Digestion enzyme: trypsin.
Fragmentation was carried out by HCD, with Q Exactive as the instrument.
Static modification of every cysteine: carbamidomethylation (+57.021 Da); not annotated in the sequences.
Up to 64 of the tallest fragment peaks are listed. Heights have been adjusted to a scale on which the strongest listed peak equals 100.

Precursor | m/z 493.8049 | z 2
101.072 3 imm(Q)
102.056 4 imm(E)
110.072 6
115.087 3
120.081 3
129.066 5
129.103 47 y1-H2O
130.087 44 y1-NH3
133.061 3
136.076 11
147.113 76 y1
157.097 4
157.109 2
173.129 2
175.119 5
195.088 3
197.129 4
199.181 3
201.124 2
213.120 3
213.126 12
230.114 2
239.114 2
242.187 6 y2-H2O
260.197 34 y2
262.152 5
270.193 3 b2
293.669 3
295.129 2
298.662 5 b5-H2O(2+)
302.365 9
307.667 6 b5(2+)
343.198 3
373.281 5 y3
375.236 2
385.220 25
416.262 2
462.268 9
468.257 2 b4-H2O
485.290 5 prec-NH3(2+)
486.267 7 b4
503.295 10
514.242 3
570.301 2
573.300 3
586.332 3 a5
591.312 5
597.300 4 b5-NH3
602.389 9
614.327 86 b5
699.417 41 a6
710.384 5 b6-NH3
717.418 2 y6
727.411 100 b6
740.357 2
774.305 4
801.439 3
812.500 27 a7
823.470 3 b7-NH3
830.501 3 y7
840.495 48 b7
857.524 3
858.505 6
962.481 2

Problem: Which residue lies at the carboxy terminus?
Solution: K = lysine.

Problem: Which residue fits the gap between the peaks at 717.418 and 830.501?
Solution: Gap of 113.083 observed, consistent with residue mass 113.084 for leucine or isoleucine (L/I).

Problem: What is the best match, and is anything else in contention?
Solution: RIESQILK
Match confidence: firm, 99%

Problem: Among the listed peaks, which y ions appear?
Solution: y1, y2, y3, y6 and y7.

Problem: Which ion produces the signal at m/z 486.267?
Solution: The peak at m/z 486.267 comes from b4, that is, the first 4 residues (RIES), charge 1+.